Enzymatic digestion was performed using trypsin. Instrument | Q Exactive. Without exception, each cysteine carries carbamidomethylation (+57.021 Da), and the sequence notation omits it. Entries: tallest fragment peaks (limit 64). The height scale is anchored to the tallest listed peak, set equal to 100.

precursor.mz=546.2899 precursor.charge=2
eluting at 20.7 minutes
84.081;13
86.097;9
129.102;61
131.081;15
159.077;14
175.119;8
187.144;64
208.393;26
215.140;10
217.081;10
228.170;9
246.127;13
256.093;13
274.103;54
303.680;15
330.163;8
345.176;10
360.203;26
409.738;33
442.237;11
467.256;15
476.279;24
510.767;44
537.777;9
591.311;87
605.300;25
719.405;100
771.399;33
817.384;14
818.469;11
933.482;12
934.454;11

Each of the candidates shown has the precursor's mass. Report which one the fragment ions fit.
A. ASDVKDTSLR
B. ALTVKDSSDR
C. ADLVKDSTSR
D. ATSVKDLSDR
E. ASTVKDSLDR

A

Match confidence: near certain, 99%
Peak labels: 84.081 [imm(K-NH3)]; 86.097 [imm(L/I)]; 131.081 [a2]; 159.077 [b2]; 175.119 [y1]; 217.081 [int DT]; 228.170 [int VK]; 256.093 [b3-H2O]; 274.103 [b3]; 345.176 [int KDT]; 360.203 [y6^2]; 409.738 [y7^2]; 467.256 [y8^2]; 476.279 [y4]; 510.767 [y9^2]; 537.777 [prec-NH3^2]; 591.311 [y5]; 719.405 [y6]; 818.469 [y7]; 933.482 [y8]